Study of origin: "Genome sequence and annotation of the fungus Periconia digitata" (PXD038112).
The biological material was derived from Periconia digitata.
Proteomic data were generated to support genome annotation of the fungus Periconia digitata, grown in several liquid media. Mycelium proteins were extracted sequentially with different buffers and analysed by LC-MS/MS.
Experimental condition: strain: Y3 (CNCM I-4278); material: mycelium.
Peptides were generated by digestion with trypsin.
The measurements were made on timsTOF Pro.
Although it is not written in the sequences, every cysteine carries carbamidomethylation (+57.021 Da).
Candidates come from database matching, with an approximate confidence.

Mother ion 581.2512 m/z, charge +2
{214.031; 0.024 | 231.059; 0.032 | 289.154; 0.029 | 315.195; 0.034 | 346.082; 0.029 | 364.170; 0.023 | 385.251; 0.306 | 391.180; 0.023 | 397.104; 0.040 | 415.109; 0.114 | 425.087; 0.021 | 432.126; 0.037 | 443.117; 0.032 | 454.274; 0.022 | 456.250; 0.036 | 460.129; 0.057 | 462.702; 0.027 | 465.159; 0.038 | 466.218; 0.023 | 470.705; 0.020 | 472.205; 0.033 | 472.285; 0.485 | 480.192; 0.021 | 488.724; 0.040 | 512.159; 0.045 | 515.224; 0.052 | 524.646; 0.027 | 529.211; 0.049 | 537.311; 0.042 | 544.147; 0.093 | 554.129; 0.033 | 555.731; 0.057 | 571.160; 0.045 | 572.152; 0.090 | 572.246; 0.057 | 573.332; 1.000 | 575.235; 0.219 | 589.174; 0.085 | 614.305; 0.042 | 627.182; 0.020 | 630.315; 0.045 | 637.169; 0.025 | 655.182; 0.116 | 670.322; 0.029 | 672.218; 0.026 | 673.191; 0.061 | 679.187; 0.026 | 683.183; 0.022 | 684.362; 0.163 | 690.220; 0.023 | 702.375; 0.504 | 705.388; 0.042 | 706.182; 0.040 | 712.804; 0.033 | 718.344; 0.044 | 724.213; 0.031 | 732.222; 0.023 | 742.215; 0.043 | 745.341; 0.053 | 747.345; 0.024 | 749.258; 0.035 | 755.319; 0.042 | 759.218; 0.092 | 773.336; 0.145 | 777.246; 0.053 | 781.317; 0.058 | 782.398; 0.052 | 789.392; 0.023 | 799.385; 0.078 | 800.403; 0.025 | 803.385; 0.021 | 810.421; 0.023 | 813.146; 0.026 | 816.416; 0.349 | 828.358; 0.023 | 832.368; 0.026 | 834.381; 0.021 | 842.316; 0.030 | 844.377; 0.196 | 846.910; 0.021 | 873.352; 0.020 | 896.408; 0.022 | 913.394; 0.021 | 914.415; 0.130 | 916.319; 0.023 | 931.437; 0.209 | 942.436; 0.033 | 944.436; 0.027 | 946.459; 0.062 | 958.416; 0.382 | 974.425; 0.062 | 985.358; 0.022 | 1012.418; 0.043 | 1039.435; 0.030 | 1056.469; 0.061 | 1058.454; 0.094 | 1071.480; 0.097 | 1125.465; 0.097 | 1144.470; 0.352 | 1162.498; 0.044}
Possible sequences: {"DDDNETSPLR": "very strong, 99%"}
Mods: none
Elemental formula: C45H72N14O22
Monoisotopic mass: 1160.4946 Da
Intensity explained: 49%
Cleavages seen: 6 of 9
Source protein: LCCL domain-containing protein (PDIGIT_LOCUS2768, A0A9W4U7E5)
Protein positions: 20-29
Order taken from the database: P8-R10
Marked peaks: b2 (231.059); b3 (346.082); y3 (385.251); y4-H2O (454.274); b4 (460.129); y8 2+ (466.218); y4 (472.285); y9-NH3 2+ (515.224); b5-H2O (571.160); b5-NH3 (572.152); precursor-H2O 2+ (572.246); y5 (573.332); b5 (589.174); b6-H2O (672.218); b6-NH3 (673.191); y6-H2O (684.362); b6 (690.220); y6 (702.375); a7 (749.258); b7 (777.246); y7-NH3 (799.385); y7 (816.416); y8-NH3 (914.415); y8 (931.437)